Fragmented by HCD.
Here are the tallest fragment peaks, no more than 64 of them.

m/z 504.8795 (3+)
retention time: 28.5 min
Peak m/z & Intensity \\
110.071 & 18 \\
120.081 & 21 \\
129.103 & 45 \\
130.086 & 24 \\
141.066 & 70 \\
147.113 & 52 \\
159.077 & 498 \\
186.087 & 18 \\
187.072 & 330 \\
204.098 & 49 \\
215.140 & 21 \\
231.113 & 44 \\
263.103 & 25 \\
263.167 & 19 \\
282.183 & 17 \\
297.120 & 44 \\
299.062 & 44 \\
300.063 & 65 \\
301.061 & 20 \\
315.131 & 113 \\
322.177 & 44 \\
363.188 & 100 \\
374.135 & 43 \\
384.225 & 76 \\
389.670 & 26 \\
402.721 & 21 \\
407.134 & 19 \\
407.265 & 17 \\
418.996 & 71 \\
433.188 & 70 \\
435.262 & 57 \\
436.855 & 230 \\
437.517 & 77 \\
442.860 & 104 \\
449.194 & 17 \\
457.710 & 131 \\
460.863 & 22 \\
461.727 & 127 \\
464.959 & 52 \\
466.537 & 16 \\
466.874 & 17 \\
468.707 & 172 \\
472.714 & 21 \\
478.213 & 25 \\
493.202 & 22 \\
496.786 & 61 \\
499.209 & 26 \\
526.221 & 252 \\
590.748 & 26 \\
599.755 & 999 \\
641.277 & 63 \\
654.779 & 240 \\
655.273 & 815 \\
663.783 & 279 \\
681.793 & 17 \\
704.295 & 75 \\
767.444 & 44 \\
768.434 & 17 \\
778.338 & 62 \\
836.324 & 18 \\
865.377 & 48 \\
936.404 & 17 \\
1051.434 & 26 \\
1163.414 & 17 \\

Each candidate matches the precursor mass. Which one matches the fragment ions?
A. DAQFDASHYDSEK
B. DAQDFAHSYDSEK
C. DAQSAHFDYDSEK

The peptide is DAQFDASHYDSEK (A). Totals of matched b and y ions: 16 for A, 12 for B and 8 for C.

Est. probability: 99%
Annotation:
  110.071 immonium H
  120.081 immonium F
  129.103 y1-H2O
  130.086 y1-NH3
  147.113 y1
  159.077 a2
  187.072 b2
  263.103 FD internal
  297.120 b3-H2O
  315.131 b3
  363.188 y3
  389.670 y6(2+)
  433.188 y7(2+)
  442.860 y11(3+)
  466.537 y12(3+)
  466.874 y12(3+)+i
  468.707 y8(2+)
  478.213 y4
  499.209 prec-NH3(3+)
  526.221 y9(2+)
  590.748 y10-H2O(2+)
  599.755 y10(2+)
  641.277 y5
  654.779 y11-H2O(2+)
  655.273 y11-NH3(2+)
  663.783 y11(2+)
  778.338 y6
  865.377 y7
  936.404 y8
  1051.434 y9